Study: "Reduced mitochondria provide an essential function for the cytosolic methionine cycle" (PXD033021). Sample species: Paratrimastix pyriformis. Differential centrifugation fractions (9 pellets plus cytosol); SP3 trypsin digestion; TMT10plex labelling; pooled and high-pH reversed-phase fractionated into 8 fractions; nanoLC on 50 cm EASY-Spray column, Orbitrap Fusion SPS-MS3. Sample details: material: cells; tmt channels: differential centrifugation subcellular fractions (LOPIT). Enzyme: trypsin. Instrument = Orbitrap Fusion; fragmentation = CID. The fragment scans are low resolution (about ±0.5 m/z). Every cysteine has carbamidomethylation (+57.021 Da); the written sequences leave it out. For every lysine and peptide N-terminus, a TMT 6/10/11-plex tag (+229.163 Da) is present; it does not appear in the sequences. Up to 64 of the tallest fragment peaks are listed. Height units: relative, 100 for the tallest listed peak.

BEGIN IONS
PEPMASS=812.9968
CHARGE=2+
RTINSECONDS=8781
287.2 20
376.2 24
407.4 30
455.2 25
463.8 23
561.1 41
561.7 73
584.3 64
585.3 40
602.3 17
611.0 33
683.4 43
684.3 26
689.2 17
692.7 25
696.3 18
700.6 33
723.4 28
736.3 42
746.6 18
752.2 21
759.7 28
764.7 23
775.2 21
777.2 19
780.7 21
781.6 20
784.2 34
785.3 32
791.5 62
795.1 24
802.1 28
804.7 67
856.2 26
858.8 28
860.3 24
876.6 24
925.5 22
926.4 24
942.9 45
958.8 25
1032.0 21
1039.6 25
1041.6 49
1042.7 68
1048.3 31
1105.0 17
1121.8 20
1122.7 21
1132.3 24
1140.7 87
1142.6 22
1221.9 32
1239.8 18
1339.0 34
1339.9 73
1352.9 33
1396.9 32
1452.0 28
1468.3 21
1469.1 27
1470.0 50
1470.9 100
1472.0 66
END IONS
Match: GPAEVELLTVLVR
Match confidence: high, 99%
Modifications: only the fixed ones; Precursor error: +1.7 ppm; Share of listed intensity explained: 18%; Backbone bonds with an ion: 6 of 12; Organism: Paratrimastix pyriformis
Fragment matches: b1 287.2 | y7²⁺ 407.4 | b3 455.2 | b4 584.3 | b5 683.4 | y6 700.6 | b7 925.5 | y8 942.9 | y9 1041.6 | b9-H2O 1121.8 | y12 1339.0